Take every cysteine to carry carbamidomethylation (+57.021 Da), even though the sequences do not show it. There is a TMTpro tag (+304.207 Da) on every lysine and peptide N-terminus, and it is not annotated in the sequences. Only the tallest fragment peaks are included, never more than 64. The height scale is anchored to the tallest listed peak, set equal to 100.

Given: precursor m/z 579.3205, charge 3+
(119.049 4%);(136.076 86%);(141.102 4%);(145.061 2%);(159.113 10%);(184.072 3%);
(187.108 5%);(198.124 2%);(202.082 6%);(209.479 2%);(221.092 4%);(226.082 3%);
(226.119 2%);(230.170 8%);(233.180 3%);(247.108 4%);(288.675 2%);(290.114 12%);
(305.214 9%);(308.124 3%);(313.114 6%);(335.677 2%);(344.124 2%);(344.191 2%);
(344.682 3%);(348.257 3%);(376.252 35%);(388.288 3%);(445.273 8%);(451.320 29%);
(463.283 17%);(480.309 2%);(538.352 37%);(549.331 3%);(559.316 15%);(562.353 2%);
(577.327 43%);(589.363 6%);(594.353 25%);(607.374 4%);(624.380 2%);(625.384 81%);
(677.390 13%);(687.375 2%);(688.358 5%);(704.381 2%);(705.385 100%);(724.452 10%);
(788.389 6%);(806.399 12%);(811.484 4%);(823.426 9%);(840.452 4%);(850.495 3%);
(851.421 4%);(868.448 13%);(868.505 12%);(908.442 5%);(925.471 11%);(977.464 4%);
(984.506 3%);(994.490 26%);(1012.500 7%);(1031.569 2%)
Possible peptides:
1. ASNQYGSVSSK - firm, 99%
Error: -0.1 ppm
Intensity explained: 84%
Bond coverage: 10 of 10
Species: Python bivittatus
Precursor neutral mass: 1734.940 Da
Fragment matches: 705.39 [b4+], 136.08 [imm. Y], 625.38 [y3+], 577.33 [b3+], 538.35 [y2+], 376.25 [b1+], 451.32 [y1+], 994.49 [b7-H2O+], 463.28 [b2+], 559.32 [b3-H2O+], 677.39 [a4+], 868.45 [b5+], 868.51 [y6+], 290.11 [int(YGS-H2O)], 925.47 [b6+], 159.11 [int(SV-CO)], 724.45 [y4+], 305.21 [cleaved tag], 445.27 [b2-H2O+], 1012.50 [b7+], 202.08 [int(SN)], 187.11 [int(SV)], 908.44 [b6-NH3+], 688.36 [b4-NH3+], 851.42 [b5-NH3+], 607.37 [y3-H2O+], 811.48 [y5+], 221.09 [int(YG)], 840.45 [a5+], 348.26 [a1+], 549.33 [a3+], 850.50 [y6-H2O+], 184.07 [int(SN-H2O)], 308.12 [int(YGS)], 984.51 [a7+], 145.06 [int(GS)], 687.38 [b4-H2O+], 1031.57 [y7+]

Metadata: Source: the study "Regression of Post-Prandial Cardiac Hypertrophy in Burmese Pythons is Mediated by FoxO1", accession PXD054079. Sample organism: Python bivittatus. Conditions of this sample: material: heart ventricle tissue; mixed: pooled feeding timepoints (TMT multiplex). The proteins were cleaved with trypsin. These spectra were measured on Q Exactive HF-X. The peak lists were processed by MaxQuant, which moves fragments of known charge to their 1+ m/z.